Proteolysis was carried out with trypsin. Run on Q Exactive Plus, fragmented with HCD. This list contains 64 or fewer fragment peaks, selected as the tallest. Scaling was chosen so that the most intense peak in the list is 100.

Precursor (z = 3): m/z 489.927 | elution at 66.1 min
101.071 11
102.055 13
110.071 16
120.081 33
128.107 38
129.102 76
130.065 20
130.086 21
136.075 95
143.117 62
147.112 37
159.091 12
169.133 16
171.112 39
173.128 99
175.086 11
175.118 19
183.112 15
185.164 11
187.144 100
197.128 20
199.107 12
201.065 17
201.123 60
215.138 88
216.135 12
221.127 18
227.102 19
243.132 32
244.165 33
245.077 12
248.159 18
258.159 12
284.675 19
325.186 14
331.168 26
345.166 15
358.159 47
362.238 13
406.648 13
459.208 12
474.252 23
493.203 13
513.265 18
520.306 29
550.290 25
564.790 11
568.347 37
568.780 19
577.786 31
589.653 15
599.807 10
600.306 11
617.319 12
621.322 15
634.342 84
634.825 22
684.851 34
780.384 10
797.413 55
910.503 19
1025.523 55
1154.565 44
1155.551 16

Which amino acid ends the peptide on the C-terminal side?
K (lysine).

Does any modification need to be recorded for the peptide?
Negative.

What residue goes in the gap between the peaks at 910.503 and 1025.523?
It works out to 115.020, which fits aspartate (D) (residue mass 115.027).

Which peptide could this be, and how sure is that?
VTLEDLYNGTSKK [99%]

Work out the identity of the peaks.
147.112 is y1, 362.238 is y3, 520.306 is y5, 797.413 is y7, 910.503 is y8, 1025.523 is y9, 513.265 is y9++, 1154.565 is y10, 577.786 is y10++, 684.851 is y12++, 201.123 is b2, 129.102 is y1-H2O, 130.086 is y1-NH3, 617.319 is y6-NH3, 780.384 is y7-NH3, 568.780 is y10-H2O++, 183.112 is b2-H2O, 173.128 is a2, 187.144 is int(TL-CO), 197.128 is int(TL-H2O), 215.138 is int(TL), 216.135 is int(SK), 243.132 is int(LE), 245.077 is int(ED), 358.159 is int(LED), 459.208 is int(TLED), 102.055 is immonium E, 136.075 is immonium Y